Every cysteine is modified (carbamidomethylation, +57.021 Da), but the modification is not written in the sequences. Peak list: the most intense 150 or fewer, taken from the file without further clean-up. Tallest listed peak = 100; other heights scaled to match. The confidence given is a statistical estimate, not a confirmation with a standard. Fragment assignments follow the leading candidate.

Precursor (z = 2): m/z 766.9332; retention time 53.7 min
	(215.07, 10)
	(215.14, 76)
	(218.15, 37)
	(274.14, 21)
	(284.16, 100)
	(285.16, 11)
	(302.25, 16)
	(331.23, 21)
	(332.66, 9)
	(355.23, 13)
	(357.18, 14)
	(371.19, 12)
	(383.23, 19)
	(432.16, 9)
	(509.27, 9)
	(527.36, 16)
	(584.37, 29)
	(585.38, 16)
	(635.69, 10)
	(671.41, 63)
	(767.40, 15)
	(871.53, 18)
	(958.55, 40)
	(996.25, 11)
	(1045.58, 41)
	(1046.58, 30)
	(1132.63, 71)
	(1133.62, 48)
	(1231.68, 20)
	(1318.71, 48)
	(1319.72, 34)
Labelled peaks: y2 (218.15) | y3 (331.23) | y5 (527.36) | y6 (584.37) | y7 (671.41) | y8 (871.53) | y9 (958.55) | y10 (1045.58) | y11 (1132.63) | y12 (1231.68) | y13 (1318.71) | b2 (215.14) | b3-H2O (284.16) | b4-H2O (383.23) | int. SVS (274.14) | b3-H2O 13C (285.16) | y6 13C (585.38) | y10 13C (1046.58) | y13 13C (1319.72)
Putative peptide: TISVSSSK[Lactyl]SGPVIAK, probability 0.90
Mods: lactylation on K8
Formula: C66H117N17O24
Cleavages seen: 11 of 14
From protein: Formin-binding protein 4 (FNBP4, Q8N3X1)
Position in protein: 283-297
Organism: Homo sapiens
Stretches of unproven order: T1-I2, P11-V12, A14-K15

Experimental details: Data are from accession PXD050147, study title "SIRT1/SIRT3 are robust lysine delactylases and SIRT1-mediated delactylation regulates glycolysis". Derived from Homo sapiens. Recorded for this sample: strain: HepG2; material: cells; health: hepatoblastoma; genotype: wild type; extract: lysine lactylation peptide enrichment (pan anti-Kla). The digest was prepared with trypsin. Acquired on Q Exactive HF with HCD.